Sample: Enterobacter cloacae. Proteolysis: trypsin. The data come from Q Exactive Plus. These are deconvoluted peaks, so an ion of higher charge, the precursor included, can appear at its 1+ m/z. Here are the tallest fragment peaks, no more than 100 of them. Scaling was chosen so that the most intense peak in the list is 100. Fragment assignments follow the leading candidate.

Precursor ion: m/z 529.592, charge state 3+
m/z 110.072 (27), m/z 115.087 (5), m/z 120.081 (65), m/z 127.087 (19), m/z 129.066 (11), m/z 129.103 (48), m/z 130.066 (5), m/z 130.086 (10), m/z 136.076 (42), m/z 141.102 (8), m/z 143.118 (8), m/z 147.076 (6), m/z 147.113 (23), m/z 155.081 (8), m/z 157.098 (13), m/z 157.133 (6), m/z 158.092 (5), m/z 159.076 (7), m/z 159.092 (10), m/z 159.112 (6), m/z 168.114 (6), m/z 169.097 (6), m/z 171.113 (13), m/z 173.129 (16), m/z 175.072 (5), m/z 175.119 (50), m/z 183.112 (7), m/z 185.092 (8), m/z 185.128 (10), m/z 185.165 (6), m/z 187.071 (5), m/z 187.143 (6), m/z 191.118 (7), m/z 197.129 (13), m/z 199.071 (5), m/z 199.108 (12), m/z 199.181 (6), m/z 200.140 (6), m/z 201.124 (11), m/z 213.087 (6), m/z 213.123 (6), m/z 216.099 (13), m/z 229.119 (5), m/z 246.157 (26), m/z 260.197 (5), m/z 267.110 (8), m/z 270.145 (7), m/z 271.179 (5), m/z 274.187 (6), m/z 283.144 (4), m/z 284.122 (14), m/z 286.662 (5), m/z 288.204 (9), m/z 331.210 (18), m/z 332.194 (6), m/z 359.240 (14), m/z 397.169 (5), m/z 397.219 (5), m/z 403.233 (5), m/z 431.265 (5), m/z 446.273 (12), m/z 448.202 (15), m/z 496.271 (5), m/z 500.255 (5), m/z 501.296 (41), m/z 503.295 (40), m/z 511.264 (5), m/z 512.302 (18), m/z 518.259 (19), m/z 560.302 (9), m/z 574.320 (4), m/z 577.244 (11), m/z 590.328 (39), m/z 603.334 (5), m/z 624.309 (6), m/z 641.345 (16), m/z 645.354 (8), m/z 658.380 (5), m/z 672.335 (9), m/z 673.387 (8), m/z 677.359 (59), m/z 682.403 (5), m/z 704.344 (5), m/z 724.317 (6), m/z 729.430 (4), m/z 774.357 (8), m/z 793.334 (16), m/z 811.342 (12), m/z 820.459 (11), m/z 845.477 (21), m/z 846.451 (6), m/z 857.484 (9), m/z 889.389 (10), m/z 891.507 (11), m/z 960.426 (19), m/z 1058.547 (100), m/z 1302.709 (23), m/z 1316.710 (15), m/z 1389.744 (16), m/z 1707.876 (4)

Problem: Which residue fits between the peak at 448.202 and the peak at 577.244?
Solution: Gap 129.042: glutamate (E), residue mass 129.043.

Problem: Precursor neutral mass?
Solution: By the relation M = (m/z − 1.00728) × 3, M is 1585.754 Da.

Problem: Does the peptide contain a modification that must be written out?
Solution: No reportable modification.

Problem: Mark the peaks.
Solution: y1 = 175.119, y2 = 288.204, y3 = 359.240, y4 = 446.273, y5 = 503.295, y6 = 590.328, y7 = 677.359, b3 = 448.202, b4 = 577.244, b5 = 724.317, b6 = 811.342, y1-NH3 = 158.092, y2-NH3 = 271.179, y6-H2O(2+) = 286.662, b6-H2O = 793.334, b6-H2O(2+) = 397.169, a2 = 283.144, internal GSA = 216.099, immonium H = 110.072, immonium F = 120.081, immonium Y = 136.076

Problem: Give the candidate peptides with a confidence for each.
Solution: FYHEFSVSSGSAIR
Chance of being right: 99%

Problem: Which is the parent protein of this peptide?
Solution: ATPase AAA-type core domain-containing protein (TUM16652_30220, A0ABD0BSF6), residues 185 to 198 (shared; other genes: 1).

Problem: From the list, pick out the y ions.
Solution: y1, y2, y3, y4, y5, y6 and y7.